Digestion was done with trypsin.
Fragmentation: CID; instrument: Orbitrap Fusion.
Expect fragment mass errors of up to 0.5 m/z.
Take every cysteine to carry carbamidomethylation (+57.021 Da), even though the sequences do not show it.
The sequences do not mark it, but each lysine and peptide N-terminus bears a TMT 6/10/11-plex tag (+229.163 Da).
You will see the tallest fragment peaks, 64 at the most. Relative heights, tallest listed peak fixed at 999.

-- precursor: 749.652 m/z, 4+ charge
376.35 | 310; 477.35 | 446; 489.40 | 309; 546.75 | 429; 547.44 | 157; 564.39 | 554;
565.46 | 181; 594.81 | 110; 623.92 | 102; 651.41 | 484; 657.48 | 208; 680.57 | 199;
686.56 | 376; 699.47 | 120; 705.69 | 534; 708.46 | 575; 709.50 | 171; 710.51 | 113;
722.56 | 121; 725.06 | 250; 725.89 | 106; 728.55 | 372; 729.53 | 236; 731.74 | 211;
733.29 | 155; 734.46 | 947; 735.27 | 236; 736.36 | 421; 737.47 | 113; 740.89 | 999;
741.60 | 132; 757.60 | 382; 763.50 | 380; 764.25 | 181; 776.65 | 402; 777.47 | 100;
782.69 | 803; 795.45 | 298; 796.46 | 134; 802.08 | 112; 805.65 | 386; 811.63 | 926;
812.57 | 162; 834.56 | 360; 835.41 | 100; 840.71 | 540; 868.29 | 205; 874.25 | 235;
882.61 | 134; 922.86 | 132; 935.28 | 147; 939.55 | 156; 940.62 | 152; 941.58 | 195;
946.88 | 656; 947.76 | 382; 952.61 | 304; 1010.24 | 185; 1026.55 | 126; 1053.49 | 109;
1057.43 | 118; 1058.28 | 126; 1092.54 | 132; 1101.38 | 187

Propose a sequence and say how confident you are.
TSSKDDKGSTSSTSGSSGSSTK
Estimated probability: 99%

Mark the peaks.
y1 at 376.35, y2 at 477.35, b5 2+ at 489.40, b6 2+ at 546.75, y3 at 564.39, y3 isotope at 565.46, y4 at 651.41, b14 3+ at 686.56, b15 3+ at 705.69, y5 at 708.46, y5 isotope at 709.50, b16 3+ at 734.46, b17 3+ at 763.50, b18 3+ at 782.69, y6 at 795.45, y6 isotope at 796.46, b19 3+ at 811.63, b20 3+ at 840.71, y7 or b11-H2O 2+ at 882.61, b12 2+ at 935.28, y8 at 939.55, y16 2+ at 952.61, y17 2+ at 1010.24, y9 at 1026.55, b16 2+ at 1101.38

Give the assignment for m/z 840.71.
m/z 840.71 = b20 3+; the first 20 residues (TSSKDDKGSTSSTSGSSGSS), charge 3+.

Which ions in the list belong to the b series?
b5, b6, b12, b14, b15, b16, b17, b18, b19 and b20.